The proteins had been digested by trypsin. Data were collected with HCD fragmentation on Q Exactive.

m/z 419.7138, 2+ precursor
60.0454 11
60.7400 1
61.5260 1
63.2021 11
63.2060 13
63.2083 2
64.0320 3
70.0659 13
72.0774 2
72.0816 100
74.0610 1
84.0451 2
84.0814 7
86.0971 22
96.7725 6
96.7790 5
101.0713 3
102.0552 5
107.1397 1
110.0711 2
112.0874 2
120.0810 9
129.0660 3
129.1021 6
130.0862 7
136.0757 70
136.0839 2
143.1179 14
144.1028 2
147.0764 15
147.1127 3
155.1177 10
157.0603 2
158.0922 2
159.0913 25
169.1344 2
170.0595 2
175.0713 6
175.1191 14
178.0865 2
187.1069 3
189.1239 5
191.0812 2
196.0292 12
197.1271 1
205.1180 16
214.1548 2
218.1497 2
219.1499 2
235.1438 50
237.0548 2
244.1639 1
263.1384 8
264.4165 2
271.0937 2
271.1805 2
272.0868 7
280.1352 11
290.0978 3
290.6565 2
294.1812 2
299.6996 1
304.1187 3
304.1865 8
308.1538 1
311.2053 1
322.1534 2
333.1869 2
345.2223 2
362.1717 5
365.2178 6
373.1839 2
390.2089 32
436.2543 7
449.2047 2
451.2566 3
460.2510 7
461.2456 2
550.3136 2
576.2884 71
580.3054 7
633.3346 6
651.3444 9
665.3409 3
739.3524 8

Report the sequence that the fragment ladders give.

Precursor m/z 419.7138, charge 2+, neutral mass 837.413 Da.

Starting from water plus a proton (19.018), the y series reads from the C-terminus:
y1 175.1191: +156.1013 = R
y3 333.1869: +158.0678 = a mass that would fit A + S, or G + T
y4 390.2089: +57.0220 = G
y5 576.2884: +186.0795 = W
y6 739.3524: +163.0640 = Y
Step from the final y ion to the whole peptide (MH+): 99.07 = V

What the steps support is VYWG[158.0678 Da]R; they leave the rest open.

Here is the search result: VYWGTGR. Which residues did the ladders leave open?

The gap of 158.0678 is TG, calculated 158.069.
The whole peptide comes to 837.413 Da, against 837.413 measured.

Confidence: confident, 99%
Annotation:
* 175.1191 = y1
* 333.1869 = y3
* 390.2089 = y4
* 576.2884 = y5
* 739.3524 = y6
* 263.1384 = b2
* 158.0922 = y1-NH3
* 373.1839 = y4-NH3
* 280.1352 = y5-NH3^2
* 235.1438 = a2
* 72.0816 = immonium V
* 74.0610 = immonium T
* 112.0874 = immonium R-NH3
* 136.0757 = immonium Y
* 159.0913 = immonium W